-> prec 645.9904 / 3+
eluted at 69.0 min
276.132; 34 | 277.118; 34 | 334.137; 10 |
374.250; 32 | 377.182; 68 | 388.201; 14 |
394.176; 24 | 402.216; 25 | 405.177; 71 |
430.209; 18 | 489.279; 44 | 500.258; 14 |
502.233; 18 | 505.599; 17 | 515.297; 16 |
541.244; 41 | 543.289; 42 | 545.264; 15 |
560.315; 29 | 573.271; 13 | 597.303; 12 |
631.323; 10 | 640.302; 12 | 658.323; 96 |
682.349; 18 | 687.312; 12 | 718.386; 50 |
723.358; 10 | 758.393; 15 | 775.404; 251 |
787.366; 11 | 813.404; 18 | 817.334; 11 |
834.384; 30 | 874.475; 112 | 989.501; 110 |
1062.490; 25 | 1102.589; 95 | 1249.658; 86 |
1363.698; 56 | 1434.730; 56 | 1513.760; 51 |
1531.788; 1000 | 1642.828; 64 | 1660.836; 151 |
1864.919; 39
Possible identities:
* AGFEPANFLDVGGTADAKR: 0.99
Monoisotopic mass: 1934.9486 Da | Organism: Flavobacterium johnsoniae | Precursor neutral mass: 1934.949 Da | Order taken from the database: G2-F3, G13-T14, A17-R19
Peak annotations:
276.132; 34 <b3> | 277.118; 34 <internal FE> | 334.137; 10 <internal GFE> |
374.250; 32 <y3> | 377.182; 68 <a4> | 388.201; 14 <y8 2+> |
394.176; 24 <?> | 402.216; 25 <?> | 405.177; 71 <b4> |
430.209; 18 <internal PANF> | 489.279; 44 <y4> | 500.258; 14 <?> |
502.233; 18 <b5> | 505.599; 17 <?> | 515.297; 16 <?> |
541.244; 41 <?> | 543.289; 42 <y5-NH3> | 545.264; 15 <?> |
560.315; 29 <y5> | 573.271; 13 <b6> | 597.303; 12 <?> |
631.323; 10 <?> | 640.302; 12 <?> | 658.323; 96 <internal PANFLD> |
682.349; 18 <y13 2+> | 687.312; 12 <b7> | 718.386; 50 <y7> |
723.358; 10 <?> | 758.393; 15 <y8-NH3> | 775.404; 251 <y8> |
787.366; 11 <?> | 813.404; 18 <?> | 817.334; 11 <?> |
834.384; 30 <b8> | 874.475; 112 <y9> | 989.501; 110 <y10> |
1062.490; 25 <b10> | 1102.589; 95 <y11> | 1249.658; 86 <y12> |
1363.698; 56 <y13> | 1434.730; 56 <y14> | 1513.760; 51 <y15-H2O> |
1531.788; 1000 <y15> | 1642.828; 64 <y16-H2O> | 1660.836; 151 <y16> |
1864.919; 39 <y18>

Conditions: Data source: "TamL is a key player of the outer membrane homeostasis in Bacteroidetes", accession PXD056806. Species: Flavobacterium johnsoniae. The protein sample was treated with trypsin for digestion. Spectra were acquired on timsTOF Pro.